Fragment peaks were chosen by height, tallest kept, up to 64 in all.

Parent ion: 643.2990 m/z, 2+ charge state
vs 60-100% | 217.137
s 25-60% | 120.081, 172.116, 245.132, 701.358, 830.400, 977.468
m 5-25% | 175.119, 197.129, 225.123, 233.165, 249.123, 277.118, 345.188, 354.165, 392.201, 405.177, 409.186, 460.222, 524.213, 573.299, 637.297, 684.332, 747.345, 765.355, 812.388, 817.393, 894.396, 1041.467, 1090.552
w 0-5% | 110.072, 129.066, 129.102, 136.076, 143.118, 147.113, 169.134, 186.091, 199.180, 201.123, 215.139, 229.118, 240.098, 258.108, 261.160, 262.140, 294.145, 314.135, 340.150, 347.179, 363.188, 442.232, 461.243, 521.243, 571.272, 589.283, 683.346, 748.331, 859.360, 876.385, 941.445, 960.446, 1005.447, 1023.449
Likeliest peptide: MLFEQIDSM[Oxidation]R
Confidence: 0.99
Modifications: oxidation on M9 | Molecular formula: C54H88N14O18S2 | Theoretical neutral mass: 1284.5842 Da | Bond coverage: 7 of 9 | Measured neutral mass: 1284.583 Da | Residues whose order the peaks leave open: M1-L2, S8-M9
Interpreted peaks: [(217.137, "a2"), (977.468, "y8-64"), (120.081, "F immonium"), (245.132, "b2"), (830.400, "y7-64"), (701.358, "y6-64"), (345.188, "y3-64"), (573.299, "y5-64"), (524.213, "y4"), (277.118, "int(FE)"), (765.355, "y6"), (249.123, "int(FE-28)"), (409.186, "y3"), (637.297, "y5"), (894.396, "y7"), (1041.467, "y8"), (175.119, "y1"), (405.177, "int(FEQ)"), (747.345, "y6-18"), (392.201, "b3"), (233.165, "int(LF-28)"), (1090.552, "y9-64"), (261.160, "int(LF)"), (748.331, "y6-17"), (258.108, "int(EQ)"), (876.385, "y7-18"), (240.098, "int(EQ-18)"), (201.123, "int(ID-28)"), (229.118, "int(ID)"), (1023.449, "y8-18"), (521.243, "b4")]

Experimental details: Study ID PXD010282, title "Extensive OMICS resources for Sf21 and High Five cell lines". Organisms in this study: Spodoptera frugiperda and Trichoplusia ni. The sample: strain: Sf21; material: cells; extract: tryptic peptides, high pH reversed-phase prefractionated; method: MaxQuant Andromeda peak list, HCD FTMS. Enzymatic digestion was performed using trypsin. Fragment m/z values are singly charged equivalents where a charge could be assigned, and as recorded otherwise.